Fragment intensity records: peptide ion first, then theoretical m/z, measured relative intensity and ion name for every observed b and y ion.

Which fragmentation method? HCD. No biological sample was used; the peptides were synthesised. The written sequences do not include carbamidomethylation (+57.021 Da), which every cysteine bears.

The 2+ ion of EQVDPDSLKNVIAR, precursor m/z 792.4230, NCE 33
175.12:10 = y(1)
246.16:7 = y(2)
258.11:46 = b(2)
357.18:4 = b(3)
359.24:8 = y(3)
450.78:9 = y(8) 2+
458.31:5 = y(4)
472.20:3 = b(4)
508.30:5 = y(9) 2+
556.82:100 = y(10) 2+
572.35:18 = y(5)
614.34:18 = y(11) 2+
663.87:12 = y(12) 2+
700.45:18 = y(6)
727.90:2 = y(13) 2+
771.32:1 = b(7)
813.53:9 = y(7)
884.40:1 = b(8)
900.56:26 = y(8)
1012.49:1 = b(9)
1015.59:10 = y(9)
1112.64:96 = y(10)
1126.54:1 = b(10)
1225.61:1 = b(11)
1227.67:26 = y(11)
1326.74:13 = y(12)

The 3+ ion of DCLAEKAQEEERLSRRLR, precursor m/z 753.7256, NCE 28
175.12:100 = y(1)
276.06:89 = b(2)
288.20:10 = y(2)
389.15:60 = b(3)
458.71:24 = b(8) 2+
460.19:29 = b(4)
478.81:46 = y(7) 2+
523.23:37 = b(9) 2+
543.34:39 = y(8) 2+
589.23:18 = b(5)
607.86:25 = y(9) 2+
672.38:33 = y(10) 2+
771.93:68 = y(12) 2+
835.97:54 = y(13) 2+
900.50:46 = y(14) 2+
916.42:24 = b(8)
936.01:72 = y(15) 2+
986.49:14 = b(16) 2+
992.56:39 = y(16) 2+
1043.03:32 = b(17) 2+

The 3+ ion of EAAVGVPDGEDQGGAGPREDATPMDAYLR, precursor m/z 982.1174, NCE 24
175.12:1 = y(1)
201.09:2 = b(2)
272.12:10 = b(3)
371.19:4 = b(4)
428.21:17 = b(5)
433.22:1 = y(7) 2+
522.30:5 = y(4)
527.28:13 = b(6)
624.34:1 = b(7)
637.33:1 = y(5)
767.87:1 = y(13) 2+
796.38:1 = y(14) 2+
796.38:1 = b(9)
860.41:1 = y(16) 2+
865.42:1 = y(7)
888.92:1 = y(17) 2+
952.95:5 = y(18) 2+
966.47:1 = y(8)
1010.46:2 = y(19) 2+
1037.51:2 = y(9)
1040.45:1 = b(11)
1040.46:1 = b(22) 2+
1074.98:1 = y(20) 2+
1103.50:8 = y(21) 2+
1152.54:1 = y(10)
1161.01:1 = y(22) 2+
1209.53:100 = y(23) 2+
1259.07:3 = y(24) 2+
1287.58:20 = y(25) 2+
1337.11:2 = y(26) 2+
1372.63:1 = y(27) 2+

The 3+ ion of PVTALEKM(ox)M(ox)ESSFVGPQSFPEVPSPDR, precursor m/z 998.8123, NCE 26
175.12:9 = y(1)
197.13:8 = b(2)
369.21:10 = b(4)
387.20:4 = y(3)
448.73:6 = y(8) 2+
482.30:4 = b(5)
522.26:4 = y(9) 2+
571.28:63 = y(5)
611.34:6 = b(6)
625.29:6 = b(11) 2+
668.81:7 = b(12) 2+
670.35:15 = y(6)
678.33:27 = y(12) 2+
706.84:13 = y(13) 2+
742.34:5 = b(13) 2+
791.88:15 = b(14) 2+
820.39:8 = b(15) 2+
896.45:100 = y(8)
976.46:11 = b(18) 2+
981.47:8 = y(18) 2+
1043.52:20 = y(9)
1130.55:21 = y(10)
1162.55:6 = b(10)
1355.66:22 = y(12)
1412.68:37 = y(13)
1483.68:6 = b(13)
1511.75:6 = y(14)
1582.75:17 = b(14)
1639.77:10 = b(15)

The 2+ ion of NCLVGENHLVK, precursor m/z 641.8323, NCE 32
147.11:14 = y(1)
246.18:9 = y(2)
275.08:100 = b(2)
359.27:5 = y(3)
388.16:65 = b(3)
448.25:1 = y(8) 2+
487.23:3 = b(4)
496.32:7 = y(4)
504.80:2 = y(9) 2+
584.81:6 = y(10) 2+
610.37:10 = y(5)
739.41:8 = y(6)
796.43:96 = y(7)
895.50:81 = y(8)
924.40:4 = b(8)
1008.58:46 = y(9)
1037.48:3 = b(9)
1136.55:7 = b(10)

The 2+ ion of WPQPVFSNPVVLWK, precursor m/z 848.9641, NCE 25
147.11:20 = y(1)
284.14:26 = b(2)
333.19:23 = y(2)
412.20:26 = b(3)
446.28:28 = y(3)
707.40:26 = y(12) 2+
741.47:25 = y(6)
755.92:36 = y(13) 2+
942.54:18 = y(8)
1089.61:16 = y(9)
1285.73:100 = y(11)

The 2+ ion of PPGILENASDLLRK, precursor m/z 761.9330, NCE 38
147.11:7 = y(1)
195.11:11 = b(2)
252.13:34 = b(3)
303.21:10 = y(2)
365.22:43 = b(4)
416.30:8 = y(3)
458.76:3 = y(8) 2+
478.30:17 = b(5)
523.29:6 = y(9) 2+
529.38:78 = y(4)
579.83:8 = y(10) 2+
607.34:12 = b(6)
636.37:2 = y(11) 2+
644.41:8 = y(5)
664.88:7 = y(12) 2+
688.88:10 = b(13) 2+
713.41:62 = y(13) 2+
721.39:6 = b(7)
731.44:31 = y(6)
792.43:2 = b(8)
802.48:40 = y(7)
916.52:71 = y(8)
994.48:26 = b(10)
1045.56:94 = y(9)
1107.57:4 = b(11)
1158.65:100 = y(10)
1220.65:3 = b(12)
1271.73:12 = y(11)
1328.75:47 = y(12)
1425.81:45 = y(13)

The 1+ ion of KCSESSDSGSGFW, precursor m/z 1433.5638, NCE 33
205.10:9 = y(1)
289.13:20 = b(2)
352.17:9 = y(2)
376.16:10 = b(3)
409.19:3 = y(3)
496.22:3 = y(4)
505.21:25 = b(4)
553.24:4 = y(5)
592.24:21 = b(5)
640.27:5 = y(6)
679.27:20 = b(6)
794.30:100 = b(7)
881.33:24 = b(8)
929.36:5 = y(9)
938.35:18 = b(9)
1025.38:26 = b(10)
1082.41:15 = b(11)
1145.44:3 = y(11)
1229.47:37 = b(12)
1305.47:3 = y(12)

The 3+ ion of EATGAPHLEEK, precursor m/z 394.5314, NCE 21
147.11:6 = y(1)
201.09:4 = b(2)
276.16:7 = y(2)
328.17:44 = y(5) 2+
376.70:84 = y(6) 2+
412.22:25 = y(7) 2+
440.73:100 = y(8) 2+
491.25:71 = y(9) 2+
518.28:9 = y(4)
526.77:5 = y(10) 2+
655.34:4 = y(5)
752.39:13 = y(6)

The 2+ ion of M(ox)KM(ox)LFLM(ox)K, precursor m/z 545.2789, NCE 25
147.11:64 = y(1)
276.14:77 = b(2)
294.15:66 = y(2)
342.17:3 = b(5) 2+
398.71:7 = b(6) 2+
407.23:49 = y(3)
407.71:4 = y(6) 2+
423.17:24 = b(3)
471.76:21 = y(7) 2+
472.23:16 = b(7) 2+
536.26:71 = b(4)
554.30:52 = y(4)
667.38:43 = y(5)
683.33:31 = b(5)
796.41:43 = b(6)
814.42:100 = y(6)
942.52:10 = y(7)
943.45:32 = b(7)

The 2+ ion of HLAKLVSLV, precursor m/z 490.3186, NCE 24
118.09:14 = y(1)
231.17:15 = y(2)
251.15:50 = b(2)
282.19:3 = b(5) 2+
318.20:9 = y(3)
331.72:7 = b(6) 2+
375.24:12 = b(7) 2+
417.27:3 = y(4)
431.78:100 = b(8) 2+
450.28:4 = b(4)
530.35:2 = y(5)
563.37:8 = b(5)
658.45:4 = y(6)
662.43:30 = b(6)
729.49:68 = y(7)
749.47:15 = b(7)
842.57:27 = y(8)
862.55:9 = b(8)

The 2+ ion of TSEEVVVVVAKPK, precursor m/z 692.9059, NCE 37
147.11:12 = y(1)
189.09:69 = b(2)
244.17:100 = y(2)
318.13:39 = b(3)
372.26:49 = y(3)
420.29:1 = y(8) 2+
443.30:40 = y(4)
447.17:92 = b(4)
469.82:1 = y(9) 2+
542.37:48 = y(5)
546.24:42 = b(5)
598.87:1 = y(11) 2+
641.43:65 = y(6)
645.31:22 = b(6)
740.50:74 = y(7)
744.38:9 = b(7)
839.57:75 = y(8)
843.45:3 = b(8)
938.64:27 = y(9)
1067.68:14 = y(10)
1196.72:7 = y(11)
1283.76:1 = y(12)

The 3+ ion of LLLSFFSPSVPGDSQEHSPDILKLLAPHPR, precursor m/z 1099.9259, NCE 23
175.12:10 = y(1)
227.18:34 = b(2)
272.17:13 = y(2)
340.26:11 = b(3)
427.29:9 = b(4)
506.28:13 = y(4)
574.36:15 = b(5)
577.32:9 = y(5)
690.40:5 = y(6)
721.43:12 = b(6)
803.49:7 = y(7)
808.46:19 = b(7)
931.58:4 = y(8)
969.53:15 = y(17) 2+
1027.04:4 = y(18) 2+
1055.56:4 = y(19) 2+
1091.61:18 = b(10)
1104.08:100 = y(20) 2+
1184.10:4 = b(22) 2+
1197.13:8 = y(22) 2+
1245.66:96 = y(23) 2+
1289.17:52 = y(24) 2+
1362.71:31 = y(25) 2+
1436.24:4 = y(26) 2+
1479.76:14 = y(27) 2+

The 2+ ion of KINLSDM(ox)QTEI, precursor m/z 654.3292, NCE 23
132.10:36 = y(1)
242.19:16 = b(2)
261.14:37 = y(2)
356.23:24 = b(3)
362.19:28 = y(3)
409.71:6 = b(7) 2+
469.31:66 = b(4)
473.74:20 = b(8) 2+
490.25:8 = y(4)
524.26:100 = b(9) 2+
556.35:21 = b(5)
588.78:89 = b(10) 2+
637.29:11 = y(5)
671.37:19 = b(6)
752.31:4 = y(6)
818.41:21 = b(7)
839.35:11 = y(7)
946.47:48 = b(8)
952.43:6 = y(8)
1047.51:62 = b(9)
1066.47:5 = y(9)
1176.56:38 = b(10)